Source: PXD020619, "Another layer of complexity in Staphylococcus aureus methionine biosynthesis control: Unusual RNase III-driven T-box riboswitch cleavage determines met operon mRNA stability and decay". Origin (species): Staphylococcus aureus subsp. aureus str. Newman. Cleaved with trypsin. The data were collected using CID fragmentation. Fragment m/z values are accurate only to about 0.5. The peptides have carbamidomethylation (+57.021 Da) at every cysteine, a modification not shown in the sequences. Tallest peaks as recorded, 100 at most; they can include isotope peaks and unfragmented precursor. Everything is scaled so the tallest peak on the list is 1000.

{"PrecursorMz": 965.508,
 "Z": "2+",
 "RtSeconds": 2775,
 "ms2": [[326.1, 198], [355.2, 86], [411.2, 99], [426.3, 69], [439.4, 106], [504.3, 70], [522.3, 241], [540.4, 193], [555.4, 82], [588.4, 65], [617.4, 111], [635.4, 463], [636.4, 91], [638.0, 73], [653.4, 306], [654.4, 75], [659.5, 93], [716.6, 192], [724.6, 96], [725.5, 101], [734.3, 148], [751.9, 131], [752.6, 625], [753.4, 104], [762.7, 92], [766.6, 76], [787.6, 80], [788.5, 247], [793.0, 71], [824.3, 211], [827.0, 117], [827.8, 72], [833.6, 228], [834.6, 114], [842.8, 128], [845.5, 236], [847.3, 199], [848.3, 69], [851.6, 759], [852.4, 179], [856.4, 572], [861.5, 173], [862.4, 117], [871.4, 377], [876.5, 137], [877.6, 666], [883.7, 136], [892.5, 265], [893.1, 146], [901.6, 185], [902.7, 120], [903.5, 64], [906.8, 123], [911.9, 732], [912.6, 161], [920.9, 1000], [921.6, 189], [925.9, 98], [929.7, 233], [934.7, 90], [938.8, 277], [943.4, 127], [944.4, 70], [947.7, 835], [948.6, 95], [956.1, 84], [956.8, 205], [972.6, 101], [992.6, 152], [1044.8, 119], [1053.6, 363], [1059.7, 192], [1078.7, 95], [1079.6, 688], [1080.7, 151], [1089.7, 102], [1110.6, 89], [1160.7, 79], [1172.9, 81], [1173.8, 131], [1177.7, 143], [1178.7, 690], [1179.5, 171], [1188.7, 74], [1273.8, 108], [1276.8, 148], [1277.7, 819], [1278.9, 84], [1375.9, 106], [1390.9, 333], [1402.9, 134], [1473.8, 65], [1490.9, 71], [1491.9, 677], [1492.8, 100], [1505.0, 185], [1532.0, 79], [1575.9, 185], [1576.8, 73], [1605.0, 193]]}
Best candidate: TSHITIVVSDGK(+8)EEAK(+8)EA (confident, 99%)
Modifications: a heavy SILAC label on K12 and a heavy SILAC label on K16 | Elemental formula: C69[13C]12H136N18[15N]4O31 | Share of listed intensity explained: 50% | Cleavages seen: 13 of 17 | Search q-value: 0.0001 | From protein: Large ribosomal subunit protein uL22 (rplV, A6QJ87) | Position in protein: 100-117 | Organism: Staphylococcus aureus | Neutral mass: 1929.001 Da | Order not fixed by the main ion series: T1-S2, K12-E13, K16-A18
Peak annotations:
m/z 326.1: b3
m/z 355.2: y3
m/z 411.2: a4
m/z 426.3: y4
m/z 439.4: b4
m/z 522.3: b5-H2O
m/z 540.4: b5 or y10++
m/z 555.4: y5
m/z 635.4: b6-H2O
m/z 636.4: b6-H2O isotope
m/z 653.4: b6
m/z 654.4: b6 isotope
m/z 724.6: a7
m/z 752.6: b7
m/z 833.6: b8-H2O
m/z 834.6: b8-H2O isotope
m/z 851.6: b8
m/z 852.4: b8 isotope
m/z 871.4: y16++
m/z 877.6: y8
m/z 956.8: p-H2O++
m/z 992.6: y9
m/z 1053.6: b10
m/z 1079.6: y10
m/z 1080.7: y10 isotope
m/z 1110.6: b11
m/z 1160.7: y11-H2O
m/z 1178.7: y11
m/z 1179.5: y11 isotope
m/z 1277.7: y12
m/z 1278.9: y12 isotope
m/z 1375.9: b13
m/z 1390.9: y13
m/z 1473.8: y14-H2O
m/z 1491.9: y14
m/z 1492.8: y14 isotope
m/z 1505.0: b14
m/z 1575.9: b15
m/z 1576.8: b15 isotope
m/z 1605.0: y15